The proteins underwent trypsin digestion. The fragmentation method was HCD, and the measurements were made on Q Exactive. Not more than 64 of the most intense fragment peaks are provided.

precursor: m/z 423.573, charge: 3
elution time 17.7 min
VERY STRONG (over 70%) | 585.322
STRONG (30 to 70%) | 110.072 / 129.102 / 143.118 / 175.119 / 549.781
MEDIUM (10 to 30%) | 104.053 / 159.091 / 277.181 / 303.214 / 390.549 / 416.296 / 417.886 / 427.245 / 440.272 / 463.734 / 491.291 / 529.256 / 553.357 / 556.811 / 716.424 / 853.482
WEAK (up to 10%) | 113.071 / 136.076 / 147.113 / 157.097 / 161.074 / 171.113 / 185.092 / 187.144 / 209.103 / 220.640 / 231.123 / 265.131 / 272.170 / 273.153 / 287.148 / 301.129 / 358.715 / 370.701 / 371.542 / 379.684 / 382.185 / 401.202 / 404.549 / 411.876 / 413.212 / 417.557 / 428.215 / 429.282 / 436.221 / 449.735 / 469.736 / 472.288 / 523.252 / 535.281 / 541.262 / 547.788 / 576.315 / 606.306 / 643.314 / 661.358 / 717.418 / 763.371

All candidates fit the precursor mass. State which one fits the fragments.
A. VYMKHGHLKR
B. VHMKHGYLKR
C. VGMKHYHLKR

Selected: C, VGMKHYHLKR. Matched b and y fragment ions: 6 for A, 4 for B and 13 for C.

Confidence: very high
Explained peaks:
  175.119 y1
  303.214 y2
  416.296 y3
  553.357 y4
  277.181 y4²⁺
  716.424 y5
  358.715 y5²⁺
  853.482 y6
  427.245 y6²⁺
  491.291 y7²⁺
  556.811 y8²⁺
  371.542 y8³⁺
  585.322 y9²⁺
  390.549 y9³⁺
  157.097 b2
  535.281 b5-H2O
  129.102 a2
  301.129 int(HY)
  104.053 immonium M
  110.072 immonium H
  136.076 immonium Y